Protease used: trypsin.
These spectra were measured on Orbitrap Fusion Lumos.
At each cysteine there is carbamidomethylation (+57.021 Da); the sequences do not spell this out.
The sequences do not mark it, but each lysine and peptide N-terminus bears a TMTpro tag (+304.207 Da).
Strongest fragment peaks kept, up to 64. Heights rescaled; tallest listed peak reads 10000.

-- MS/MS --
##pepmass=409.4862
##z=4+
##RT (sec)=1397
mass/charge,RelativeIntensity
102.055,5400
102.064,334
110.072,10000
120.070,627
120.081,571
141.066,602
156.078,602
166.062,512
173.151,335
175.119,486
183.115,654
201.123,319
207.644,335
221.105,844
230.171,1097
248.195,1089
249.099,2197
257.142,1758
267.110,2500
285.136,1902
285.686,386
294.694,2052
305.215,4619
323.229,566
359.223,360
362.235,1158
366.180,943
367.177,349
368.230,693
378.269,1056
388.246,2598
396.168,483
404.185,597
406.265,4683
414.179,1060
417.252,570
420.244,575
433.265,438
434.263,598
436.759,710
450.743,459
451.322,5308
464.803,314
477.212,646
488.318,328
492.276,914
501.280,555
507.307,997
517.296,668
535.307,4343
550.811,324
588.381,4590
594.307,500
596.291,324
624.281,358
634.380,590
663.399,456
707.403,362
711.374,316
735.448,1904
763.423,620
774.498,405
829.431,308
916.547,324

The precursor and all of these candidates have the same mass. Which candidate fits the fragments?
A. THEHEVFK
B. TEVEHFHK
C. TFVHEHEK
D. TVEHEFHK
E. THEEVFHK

Final answer: B, TEVEHFHK. Matched ions (b and y): 2 for A, 13 for B, 2 for C, 9 for D and 7 for E.

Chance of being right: 99%
Peak assignments: 102.055 is imm. E | 110.072 is imm. H | 120.081 is imm. F | 249.099 is int. EH-H2O | 257.142 is int. HF-CO | 267.110 is int. EH | 285.136 is int. HF | 294.694 is y2++ | 305.215 is tag ion | 366.180 is int. VEH | 368.230 is y3++ | 378.269 is a1 | 396.168 is int. EHF-H2O | 406.265 is b1 | 414.179 is int. EHF | 436.759 is y4++ | 450.743 is b5++ | 451.322 is y1 | 492.276 is y5-H2O++ | 501.280 is y5++ | 507.307 is a2 | 517.296 is b2-H2O | 535.307 is b2 | 550.811 is y6++ | 588.381 is y2 | 634.380 is b3 | 735.448 is y3 | 763.423 is b4